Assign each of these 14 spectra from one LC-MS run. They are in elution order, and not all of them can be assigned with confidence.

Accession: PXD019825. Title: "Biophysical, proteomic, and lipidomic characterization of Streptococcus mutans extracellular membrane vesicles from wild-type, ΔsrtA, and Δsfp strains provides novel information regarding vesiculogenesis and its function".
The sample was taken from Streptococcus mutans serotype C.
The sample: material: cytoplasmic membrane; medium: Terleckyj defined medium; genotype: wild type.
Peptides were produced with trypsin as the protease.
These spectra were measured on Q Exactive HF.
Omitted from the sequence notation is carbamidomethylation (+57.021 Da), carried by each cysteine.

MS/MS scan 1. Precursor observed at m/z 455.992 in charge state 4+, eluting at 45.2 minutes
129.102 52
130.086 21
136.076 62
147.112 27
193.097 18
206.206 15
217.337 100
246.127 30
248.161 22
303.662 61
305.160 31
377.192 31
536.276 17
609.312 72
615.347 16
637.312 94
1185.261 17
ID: GYRPYICLNHSIVTK - probable
Marked peaks:
- y(1), 147.112
- y(2), 248.161
- y(9)^2, 536.276
- b(3), 377.192
- b(5), 637.312
- y(1)-H2O, 129.102
- y(1)-NH3, 130.086
- a(2), 193.097
- a(5), 609.312
- imm Y, 136.076

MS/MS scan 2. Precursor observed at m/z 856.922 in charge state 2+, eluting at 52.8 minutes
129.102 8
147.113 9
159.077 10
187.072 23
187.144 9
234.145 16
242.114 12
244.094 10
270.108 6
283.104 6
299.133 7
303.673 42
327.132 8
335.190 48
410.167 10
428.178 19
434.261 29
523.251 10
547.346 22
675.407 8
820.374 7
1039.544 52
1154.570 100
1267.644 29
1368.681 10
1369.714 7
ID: GEGTTIDGGSYQLVTSK - confident
Marked peaks:
- y(1), 147.113
- y(2), 234.145
- y(3), 335.190
- y(4), 434.261
- y(5), 547.346
- y(6), 675.407
- y(10), 1039.544
- y(11), 1154.570
- y(12), 1267.644
- b(2), 187.072
- b(3), 244.094
- y(1)-H2O, 129.102
- b(4)-H2O, 327.132
- b(5)-H2O, 428.178
- a(2), 159.077

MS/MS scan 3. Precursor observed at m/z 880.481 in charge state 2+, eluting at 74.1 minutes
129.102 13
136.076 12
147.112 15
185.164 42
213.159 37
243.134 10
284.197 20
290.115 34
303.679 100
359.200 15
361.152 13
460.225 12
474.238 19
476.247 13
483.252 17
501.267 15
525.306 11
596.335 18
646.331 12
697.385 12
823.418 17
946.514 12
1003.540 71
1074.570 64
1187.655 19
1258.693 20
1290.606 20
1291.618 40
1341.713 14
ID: IVAAM[Oxidation]ALAGSEASLQLAK - probable
Marked peaks:
- y(1), 147.112
- y(9), 946.514
- y(10), 1003.540
- y(11), 1074.570
- y(12), 1187.655
- y(13), 1258.693
- b(2), 213.159
- b(3), 284.197
- y(1)-H2O, 129.102
- a(2), 185.164
- int. AAM[Oxidation], 290.115
- int. AAM[Oxidation]A, 361.152

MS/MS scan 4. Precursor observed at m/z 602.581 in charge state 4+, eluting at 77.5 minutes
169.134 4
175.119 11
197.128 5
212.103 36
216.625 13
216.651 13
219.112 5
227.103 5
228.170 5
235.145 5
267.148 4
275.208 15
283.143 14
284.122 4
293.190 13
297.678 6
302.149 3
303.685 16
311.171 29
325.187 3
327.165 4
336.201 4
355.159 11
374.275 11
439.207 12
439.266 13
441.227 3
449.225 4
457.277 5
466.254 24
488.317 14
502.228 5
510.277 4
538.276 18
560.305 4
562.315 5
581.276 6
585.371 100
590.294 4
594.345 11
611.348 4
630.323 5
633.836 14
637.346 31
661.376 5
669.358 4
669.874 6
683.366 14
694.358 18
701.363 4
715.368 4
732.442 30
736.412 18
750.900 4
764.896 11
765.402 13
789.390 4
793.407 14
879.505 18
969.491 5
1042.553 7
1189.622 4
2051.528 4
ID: VPGFHVVKPEGAFYFFPNVKK - confident
Marked peaks:
- y(2), 275.208
- y(3), 374.275
- y(4), 488.317
- y(5), 585.371
- y(5)^2, 293.190
- y(6), 732.442
- y(7), 879.505
- y(9), 1189.622
- b(2), 197.128
- b(5), 538.276
- b(6), 637.346
- b(7), 736.412
- b(13)^2, 683.366
- b(14)^2, 764.896
- y(12)-NH3^2, 715.368
- a(2), 169.134
- a(5), 510.277
- int. PN, 212.103
- int. AF, 219.112
- int. PE, 227.103
- int. VK, 228.170
- int. PEG, 284.122
- int. PGF, 302.149
- int. PNV, 311.171
- int. HVV, 336.201
- int. PEGA, 355.159
- int. PGFH, 439.207
- int. PNVK, 439.266
- int. GFHV, 441.227
- int. PEGAF, 502.228
- b(14)^2+i, 765.402

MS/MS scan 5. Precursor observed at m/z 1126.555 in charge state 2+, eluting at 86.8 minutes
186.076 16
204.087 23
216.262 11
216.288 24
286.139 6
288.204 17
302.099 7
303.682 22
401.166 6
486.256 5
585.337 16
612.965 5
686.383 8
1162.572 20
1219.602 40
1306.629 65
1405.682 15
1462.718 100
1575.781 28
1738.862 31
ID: LDEGVYIGVSGPSYETPAEIR - confident
Marked peaks:
- y(2), 288.204
- y(5), 585.337
- y(6), 686.383
- y(10), 1162.572
- y(11), 1219.602
- y(12), 1306.629
- y(13), 1405.682
- y(14), 1462.718
- y(16), 1738.862
- int. EGV, 286.139
- int. DEG, 302.099
- int. DEGV, 401.166

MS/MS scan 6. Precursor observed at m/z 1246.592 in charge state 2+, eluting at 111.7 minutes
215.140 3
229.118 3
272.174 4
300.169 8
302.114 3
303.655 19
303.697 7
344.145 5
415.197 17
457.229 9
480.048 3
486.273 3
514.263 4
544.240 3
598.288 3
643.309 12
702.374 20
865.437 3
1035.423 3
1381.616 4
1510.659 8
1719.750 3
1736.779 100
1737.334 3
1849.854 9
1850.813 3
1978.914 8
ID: LWDVEIPEECELNYPTLESR - probable
Marked peaks:
- y(6), 702.374
- y(7), 865.437
- y(11), 1381.616
- y(12), 1510.659
- y(14), 1736.779
- y(15), 1849.854
- y(16), 1978.914
- b(2), 300.169
- b(3), 415.197
- b(4), 514.263
- b(5), 643.309
- y(4)-H2O, 486.273
- y(14)-NH3, 1719.750
- a(2), 272.174
- int. TL, 215.140
- int. VE, 229.118
- int. WD, 302.114
- int. DVE, 344.145
- int. DVEI, 457.229

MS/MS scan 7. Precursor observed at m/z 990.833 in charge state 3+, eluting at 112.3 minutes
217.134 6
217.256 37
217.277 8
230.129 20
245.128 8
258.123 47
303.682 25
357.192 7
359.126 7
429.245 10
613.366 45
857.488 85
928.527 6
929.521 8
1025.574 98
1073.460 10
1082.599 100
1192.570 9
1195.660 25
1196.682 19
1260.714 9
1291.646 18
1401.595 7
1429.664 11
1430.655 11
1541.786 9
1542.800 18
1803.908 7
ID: AWVTNIEDTHYVMGSALGPAPFPEIVR - probable
Marked peaks:
- y(5), 613.366
- y(7), 857.488
- y(7)^2, 429.245
- y(8), 928.527
- y(9), 1025.574
- y(10), 1082.599
- b(2), 258.123
- b(3), 357.192
- b(12), 1429.664
- a(2), 230.129
- int. PF-CO, 217.134
- int. PF, 245.128
- b(12)+i, 1430.655

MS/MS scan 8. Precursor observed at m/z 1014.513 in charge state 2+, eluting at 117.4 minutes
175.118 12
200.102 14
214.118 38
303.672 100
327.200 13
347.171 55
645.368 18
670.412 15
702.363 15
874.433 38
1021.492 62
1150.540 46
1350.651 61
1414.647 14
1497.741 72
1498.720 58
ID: AFQALFSLEFGGDNLTAAR - probable
Marked peaks:
- y(1), 175.118
- y(6), 645.368
- y(9), 874.433
- y(10), 1021.492
- y(11), 1150.540
- y(13), 1350.651
- y(14), 1497.741
- b(3), 347.171
- int. QA, 200.102

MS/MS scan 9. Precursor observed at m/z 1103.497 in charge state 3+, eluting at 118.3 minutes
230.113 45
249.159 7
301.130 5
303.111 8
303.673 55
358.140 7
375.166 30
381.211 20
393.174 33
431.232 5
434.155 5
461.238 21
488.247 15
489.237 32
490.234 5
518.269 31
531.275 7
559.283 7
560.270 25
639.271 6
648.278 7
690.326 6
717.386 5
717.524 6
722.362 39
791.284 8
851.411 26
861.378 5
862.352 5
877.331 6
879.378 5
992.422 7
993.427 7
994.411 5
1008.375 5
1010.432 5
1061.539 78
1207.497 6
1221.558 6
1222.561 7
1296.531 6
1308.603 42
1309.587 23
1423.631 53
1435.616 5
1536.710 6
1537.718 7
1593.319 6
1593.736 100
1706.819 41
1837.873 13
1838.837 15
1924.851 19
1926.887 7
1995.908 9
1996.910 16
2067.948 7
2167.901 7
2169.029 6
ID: QTYIAMGNMMTAASMIGIDSCPIEGFHYAK - confident
Marked peaks:
- y(3), 381.211
- y(4), 518.269
- y(6), 722.362
- y(7), 851.411
- y(9), 1061.539
- y(9)^2, 531.275
- y(10), 1221.558
- y(11), 1308.603
- y(12), 1423.631
- y(13), 1536.710
- y(14), 1593.736
- y(15), 1706.819
- y(16), 1837.873
- y(18), 1995.908
- b(2), 230.113
- b(3), 393.174
- b(9), 1010.432
- b(3)-H2O, 375.166
- b(4)-H2O, 488.247
- b(4)-NH3, 489.237
- b(5)-H2O, 559.283
- b(5)-NH3, 560.270
- b(6)-H2O, 690.326
- b(8)-H2O, 861.378
- b(9)-H2O, 992.422
- b(9)-NH3, 993.427
- b(12)-NH3, 1296.531
- int. HY, 301.130
- int. MGN, 303.111
- int. MGNM, 434.155
- y(10)+i, 1222.561
- y(13)+i, 1537.718
- y(18)+i, 1996.910

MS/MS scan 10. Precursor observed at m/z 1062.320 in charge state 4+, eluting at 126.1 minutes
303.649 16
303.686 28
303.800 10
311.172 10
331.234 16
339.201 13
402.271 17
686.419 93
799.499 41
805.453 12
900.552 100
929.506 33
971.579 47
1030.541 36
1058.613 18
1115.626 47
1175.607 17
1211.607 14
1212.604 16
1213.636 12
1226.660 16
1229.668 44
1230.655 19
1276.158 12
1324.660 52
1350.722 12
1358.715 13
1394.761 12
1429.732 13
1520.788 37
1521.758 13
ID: EKFTSLLNDYLPVPNVKDYIVTPAVAENGSATLGNLALAK - probable
Marked peaks:
- y(3), 331.234
- y(4), 402.271
- y(7), 686.419
- y(8), 799.499
- y(9), 900.552
- y(10), 971.579
- y(11), 1058.613
- y(12), 1115.626
- y(13), 1229.668
- y(14), 1358.715
- y(15), 1429.732
- b(10), 1211.607
- b(11), 1324.660
- b(13), 1520.788
- b(20)^2, 1175.607
- b(9)-H2O, 1030.541
- b(24)-H2O^2, 1350.722
- int. VPN, 311.172
- int. PAVA, 339.201
- b(10)+i, 1212.604

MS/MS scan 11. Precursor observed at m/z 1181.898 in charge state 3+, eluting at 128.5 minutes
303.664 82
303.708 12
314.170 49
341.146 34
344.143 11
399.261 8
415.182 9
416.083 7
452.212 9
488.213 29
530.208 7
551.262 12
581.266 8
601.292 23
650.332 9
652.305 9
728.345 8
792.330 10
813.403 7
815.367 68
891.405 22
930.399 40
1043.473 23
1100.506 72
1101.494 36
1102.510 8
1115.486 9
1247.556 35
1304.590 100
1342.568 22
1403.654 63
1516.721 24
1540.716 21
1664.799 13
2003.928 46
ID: VVDIDADYVCYKVPNEFIVGFGLDYAENYR - probable
Marked peaks:
- y(4), 581.266
- y(5), 652.305
- y(6), 815.367
- y(7), 930.399
- y(8), 1043.473
- y(9), 1100.506
- y(10), 1247.556
- y(11), 1304.590
- y(12), 1403.654
- y(13), 1516.721
- y(17), 2003.928
- b(3), 314.170
- b(7), 728.345
- b(8), 891.405
- b(13), 1540.716
- int. PNE, 341.146
- int. DID, 344.143
- int. DIDA, 415.182
- int. PNEF, 488.213
- int. VCYK, 551.262
- int. PNEFI, 601.292

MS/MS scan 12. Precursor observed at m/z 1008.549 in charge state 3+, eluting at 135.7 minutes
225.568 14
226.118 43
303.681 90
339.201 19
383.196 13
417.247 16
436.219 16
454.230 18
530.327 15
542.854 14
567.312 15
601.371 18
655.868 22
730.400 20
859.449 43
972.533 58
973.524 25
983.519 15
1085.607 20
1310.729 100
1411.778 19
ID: EGITALQMDIKIEGITPQILEEALAQAK - probable
Marked peaks:
- y(4), 417.247
- y(5), 530.327
- y(6), 601.371
- y(7), 730.400
- y(8), 859.449
- y(9), 972.533
- y(10), 1085.607
- y(12), 1310.729
- y(12)^2, 655.868
- y(13), 1411.778
- b(4)-H2O, 383.196
- b(5)-H2O, 454.230
- b(6)-H2O, 567.312
- int. PQ, 226.118
- int. PQI, 339.201

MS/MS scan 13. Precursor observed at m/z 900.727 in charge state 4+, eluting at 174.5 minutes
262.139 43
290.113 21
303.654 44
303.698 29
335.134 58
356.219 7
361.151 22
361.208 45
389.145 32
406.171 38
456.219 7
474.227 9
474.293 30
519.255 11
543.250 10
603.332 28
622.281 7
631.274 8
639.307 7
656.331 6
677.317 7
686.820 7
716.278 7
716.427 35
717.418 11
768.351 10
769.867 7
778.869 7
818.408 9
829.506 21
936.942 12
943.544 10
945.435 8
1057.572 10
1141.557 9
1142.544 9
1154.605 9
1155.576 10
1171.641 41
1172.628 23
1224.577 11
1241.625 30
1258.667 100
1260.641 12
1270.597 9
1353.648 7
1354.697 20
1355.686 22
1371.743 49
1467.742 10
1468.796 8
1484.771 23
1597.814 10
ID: GNYAIEGINELRDEVDTLLIISNNNLLEIVDK - confident
Marked peaks:
- y(2), 262.139
- y(3), 361.208
- y(4), 474.293
- y(5), 603.332
- y(6), 716.427
- y(7), 829.506
- y(8), 943.544
- y(9), 1057.572
- y(10), 1171.641
- y(11), 1258.667
- y(12), 1371.743
- b(3), 335.134
- b(4), 406.171
- b(5), 519.255
- b(8), 818.408
- b(17)^2, 945.435
- y(10)-NH3, 1154.605
- y(11)-NH3, 1241.625
- y(12)-NH3, 1354.697
- b(4)-NH3, 389.145
- b(6)-NH3, 631.274
- b(14)-H2O^2, 778.869
- b(17)-NH3^2, 936.942
- int. LLE, 356.219
- int. NNNL, 456.219

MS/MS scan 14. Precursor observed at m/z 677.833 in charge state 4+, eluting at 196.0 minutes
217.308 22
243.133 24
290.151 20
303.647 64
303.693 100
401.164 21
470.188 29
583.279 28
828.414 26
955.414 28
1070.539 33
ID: DPEQIDWAADGVEIVLEATGFFASK - possible
Marked peaks:
- y(8), 828.414
- y(10), 1070.539
- b(4), 470.188
- b(5), 583.279
- b(8), 955.414
- int. DGVE, 401.164